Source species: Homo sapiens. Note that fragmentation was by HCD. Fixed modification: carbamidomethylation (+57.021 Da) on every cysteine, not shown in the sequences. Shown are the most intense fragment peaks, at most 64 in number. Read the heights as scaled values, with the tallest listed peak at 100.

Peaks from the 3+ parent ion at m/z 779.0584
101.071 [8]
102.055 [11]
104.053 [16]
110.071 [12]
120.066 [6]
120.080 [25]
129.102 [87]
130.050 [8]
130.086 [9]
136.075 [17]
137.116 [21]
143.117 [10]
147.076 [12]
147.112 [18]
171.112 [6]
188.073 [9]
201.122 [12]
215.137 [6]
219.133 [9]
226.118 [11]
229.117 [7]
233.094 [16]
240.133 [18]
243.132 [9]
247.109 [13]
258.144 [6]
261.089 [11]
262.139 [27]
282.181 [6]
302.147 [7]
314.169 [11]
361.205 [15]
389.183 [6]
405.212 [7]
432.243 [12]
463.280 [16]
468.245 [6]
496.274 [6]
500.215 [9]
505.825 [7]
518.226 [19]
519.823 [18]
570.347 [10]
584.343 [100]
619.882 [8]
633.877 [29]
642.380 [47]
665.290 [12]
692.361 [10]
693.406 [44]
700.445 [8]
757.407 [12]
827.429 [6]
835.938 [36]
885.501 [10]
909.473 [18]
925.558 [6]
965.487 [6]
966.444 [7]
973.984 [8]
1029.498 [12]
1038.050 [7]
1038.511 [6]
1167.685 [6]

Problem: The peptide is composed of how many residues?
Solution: A total of 20 residues.

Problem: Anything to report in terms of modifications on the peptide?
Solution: None to report.

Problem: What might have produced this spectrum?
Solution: MEKEFPGFLENQKDPLAVDK [very high, 99%]

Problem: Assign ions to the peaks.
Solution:
147.112 y1 +K
262.139 y2 +D
361.205 y3 +V
432.243 y4 +A
642.380 y6 +PL
757.407 y7 +D
885.501 y8 +K
835.938 y15++
909.473 y16++ +F
973.984 y17++ +E
692.361 y18+++ +K
261.089 b2 +ME
389.183 b3 +K
518.226 b4 +E
665.290 b5 +F
129.102 y1-H2O
130.086 y1-NH3
827.429 y15-NH3++
965.487 y17-NH3++
500.215 b4-H2O
233.094 a2
282.181 int PLA
302.147 int FPG
405.212 int KEF
496.274 int PLAVD
101.071 imm. Q
102.055 imm. E
104.053 imm. M
120.080 imm. F